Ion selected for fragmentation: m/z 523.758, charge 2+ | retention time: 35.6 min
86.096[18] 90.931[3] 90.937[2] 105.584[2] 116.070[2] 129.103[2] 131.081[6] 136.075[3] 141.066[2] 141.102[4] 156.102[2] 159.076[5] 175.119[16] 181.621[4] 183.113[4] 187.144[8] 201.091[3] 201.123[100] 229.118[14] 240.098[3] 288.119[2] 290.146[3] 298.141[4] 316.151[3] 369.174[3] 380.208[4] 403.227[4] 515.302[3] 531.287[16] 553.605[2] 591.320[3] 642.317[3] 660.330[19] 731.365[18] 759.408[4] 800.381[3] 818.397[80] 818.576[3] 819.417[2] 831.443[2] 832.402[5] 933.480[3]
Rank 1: DISAEQIDR
Estimated probability: 99%
Modified residues: none | Bond coverage: 7 of 8 | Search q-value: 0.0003 | Order taken from the database: D1-I2
What each peak is:
86.096  L/I immonium
131.081  internal SA-CO
141.066  internal SA-H2O
159.076  internal SA
175.119  y1
201.123  a2
229.118  b2
288.119  internal SAE
290.146  y2
298.141  b3-H2O
316.151  b3
369.174  b4-H2O
403.227  y3
531.287  y4
642.317  y5-H2O
660.330  y5
731.365  y6
800.381  y7-H2O
818.397  y7

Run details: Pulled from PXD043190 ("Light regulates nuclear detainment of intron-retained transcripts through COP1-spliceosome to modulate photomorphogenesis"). Species: Arabidopsis thaliana. Sample details: genotype: DCS2 overexpression (YFP tag); treatment: immunoprecipitation bait DCS2 (YFP tag). enzyme=trypsin. Mass spectrometer: Orbitrap Fusion. Fragmentation method: HCD.